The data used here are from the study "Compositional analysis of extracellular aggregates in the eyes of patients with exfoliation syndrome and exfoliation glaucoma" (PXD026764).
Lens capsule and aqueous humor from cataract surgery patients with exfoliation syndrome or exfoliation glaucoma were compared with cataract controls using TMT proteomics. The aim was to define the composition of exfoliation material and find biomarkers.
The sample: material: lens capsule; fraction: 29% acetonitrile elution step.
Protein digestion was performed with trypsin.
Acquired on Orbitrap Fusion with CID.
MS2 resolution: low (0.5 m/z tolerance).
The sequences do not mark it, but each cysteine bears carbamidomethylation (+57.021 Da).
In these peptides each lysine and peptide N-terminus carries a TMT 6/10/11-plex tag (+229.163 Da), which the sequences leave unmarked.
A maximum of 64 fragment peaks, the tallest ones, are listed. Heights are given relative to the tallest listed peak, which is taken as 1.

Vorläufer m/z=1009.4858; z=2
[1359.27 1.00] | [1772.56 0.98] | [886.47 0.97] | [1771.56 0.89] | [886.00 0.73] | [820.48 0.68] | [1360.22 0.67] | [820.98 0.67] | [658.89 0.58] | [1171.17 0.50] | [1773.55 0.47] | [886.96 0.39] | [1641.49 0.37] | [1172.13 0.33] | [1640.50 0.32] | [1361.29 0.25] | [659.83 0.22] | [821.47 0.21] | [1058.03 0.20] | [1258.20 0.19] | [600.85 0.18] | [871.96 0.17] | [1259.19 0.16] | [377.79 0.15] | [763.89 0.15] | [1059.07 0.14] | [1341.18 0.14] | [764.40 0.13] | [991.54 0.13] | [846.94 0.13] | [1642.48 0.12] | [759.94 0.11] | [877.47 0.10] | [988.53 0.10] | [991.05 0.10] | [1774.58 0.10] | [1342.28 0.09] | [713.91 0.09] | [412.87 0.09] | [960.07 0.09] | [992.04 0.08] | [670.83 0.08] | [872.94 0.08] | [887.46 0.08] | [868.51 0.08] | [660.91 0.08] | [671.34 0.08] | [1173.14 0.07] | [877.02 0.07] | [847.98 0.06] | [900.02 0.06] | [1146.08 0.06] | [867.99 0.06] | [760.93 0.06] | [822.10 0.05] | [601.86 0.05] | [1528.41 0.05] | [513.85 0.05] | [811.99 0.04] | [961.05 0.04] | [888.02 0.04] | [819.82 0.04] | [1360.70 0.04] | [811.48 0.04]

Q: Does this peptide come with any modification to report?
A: The answer is no.

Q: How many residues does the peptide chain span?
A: A total of 15 residues.

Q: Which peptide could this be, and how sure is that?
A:
1. NDYSYWLSTPALMPM (0.99)

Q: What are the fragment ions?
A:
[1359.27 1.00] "b9" | [1772.56 0.98] "b13 13C" | [886.47 0.97] "none" | [1771.56 0.89] "b13" | [886.00 0.73] "none" | [820.48 0.68] "none" | [1360.22 0.67] "b9 13C" | [820.98 0.67] "none" | [658.89 0.58] "y6" | [1171.17 0.50] "b7" | [1773.55 0.47] "none" | [886.96 0.39] "none" | [1641.49 0.37] "b12 13C" | [1172.13 0.33] "b7 13C" | [1640.50 0.32] "b12" | [1361.29 0.25] "none" | [659.83 0.22] "y6 13C" | [821.47 0.21] "none" | [1058.03 0.20] "b6" | [1258.20 0.19] "b8" | [600.85 0.18] "none" | [871.96 0.17] "b5" | [1259.19 0.16] "b8 13C" | [377.79 0.15] "y3" | [763.89 0.15] "none" | [1059.07 0.14] "b6 13C" | [1341.18 0.14] "b9-H2O" | [764.40 0.13] "none" | [991.54 0.13] "none" | [846.94 0.13] "y8" | [1642.48 0.12] "none" | [759.94 0.11] "y7" | [877.47 0.10] "none" | [988.53 0.10] "none" | [991.05 0.10] "none" | [1774.58 0.10] "none" | [1342.28 0.09] "none" | [713.91 0.09] "none" | [412.87 0.09] "none" | [960.07 0.09] "y9" | [992.04 0.08] "none" | [670.83 0.08] "none" | [872.94 0.08] "b5 13C" | [887.46 0.08] "none" | [868.51 0.08] "none" | [660.91 0.08] "none" | [671.34 0.08] "none" | [1173.14 0.07] "none" | [877.02 0.07] "none" | [847.98 0.06] "y8 13C" | [900.02 0.06] "none" | [1146.08 0.06] "y10" | [867.99 0.06] "none" | [760.93 0.06] "y7 13C" | [822.10 0.05] "none" | [601.86 0.05] "none" | [1528.41 0.05] "none" | [513.85 0.05] "none" | [811.99 0.04] "none" | [961.05 0.04] "y9 13C" | [888.02 0.04] "none" | [819.82 0.04] "none" | [1360.70 0.04] "none" | [811.48 0.04] "none"

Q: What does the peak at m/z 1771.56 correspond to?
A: That's b13 at m/z 1771.56, in other words the first 13 residues (NDYSYWLSTPALM), charge 1+.

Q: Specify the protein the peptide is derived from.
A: Collagen alpha-3(IV) chain (COL4A3, Q01955), residues 1517 to 1531.